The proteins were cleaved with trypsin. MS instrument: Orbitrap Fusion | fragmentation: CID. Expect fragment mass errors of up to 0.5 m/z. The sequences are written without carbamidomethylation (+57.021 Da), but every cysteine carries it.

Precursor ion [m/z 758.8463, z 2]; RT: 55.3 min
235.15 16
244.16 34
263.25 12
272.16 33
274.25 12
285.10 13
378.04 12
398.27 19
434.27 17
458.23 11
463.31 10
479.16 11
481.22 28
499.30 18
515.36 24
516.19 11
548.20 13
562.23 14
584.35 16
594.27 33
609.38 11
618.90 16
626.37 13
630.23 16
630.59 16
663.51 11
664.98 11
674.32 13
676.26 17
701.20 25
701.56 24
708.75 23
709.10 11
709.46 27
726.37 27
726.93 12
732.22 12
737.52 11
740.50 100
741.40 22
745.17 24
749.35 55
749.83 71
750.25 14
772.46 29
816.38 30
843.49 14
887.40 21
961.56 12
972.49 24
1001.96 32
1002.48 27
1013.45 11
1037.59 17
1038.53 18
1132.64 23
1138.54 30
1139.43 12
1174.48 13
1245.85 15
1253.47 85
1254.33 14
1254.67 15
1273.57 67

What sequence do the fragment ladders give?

A precursor at m/z 758.8463 with charge 2+ means a neutral mass of 1515.678 Da.

y ladder, read from the C-terminal end, beginning with water plus a proton (19.018):
y? 458.23: +439.21 = an unassigned stretch
y? 515.36: +57.13 = G
y? 630.23: +114.87 = D
y? 772.46: +142.23 = a gap consistent with A + A
y? 843.49: +71.03 = A
y? 972.49: +129.00 = E
y? 1132.64: +160.15 = C(+57.02)
Gap from the last y ion to MH+: 384.05 = an unassigned stretch

b ladder (N-terminus first), start = proton (1.007):
b? 272.16: +271.15 = a mass that would fit D + R
b? 674.32: +402.16 = an unassigned stretch
b? 816.38: +142.06 = a gap consistent with A + A
b? 887.40: +71.02 = A
b? 1002.48: +115.08 = D
b? 1174.48: +172.00 = a mass that would fit A + T, or D + G
b? 1273.57: +99.09 = V
The last b ion falls 225.10 short of MH+ minus water, which corresponds to a mass that would fit K/Q + P

b 272.16 plus y 1132.64 differs from the neutral mass plus two protons by 112.89 = L/I
b 816.38 plus y 772.46 differs from the neutral mass plus two protons by 71.15 = A
b 1174.48 plus y 458.23 differs from the neutral mass plus two protons by 115.02 = D

So far the sequence reads (271.15 Da)LCEAAADGDV(225.10 Da), with masses in place of the unread parts. I and L are not distinguished.

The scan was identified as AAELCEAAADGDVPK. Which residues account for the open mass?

271.15 Da is AAE, whose residues add up to 271.117.
225.10 Da is PK, whose residues add up to 225.148.
Its calculated mass is 1515.688 Da, and the precursor gives 1515.678.

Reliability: near certain, 99%
Fragment matches:
y2 or a3	244.16
b3	272.16
y4	458.23
y5	515.36
y5 isotope	516.19
y6	630.23
b6	674.32
precursor-H2O++	749.83
y8	772.46
b8	816.38
y9	843.49
b9	887.40
y10	972.49
b10	1002.48
y11	1132.64
b12	1174.48
b13	1273.57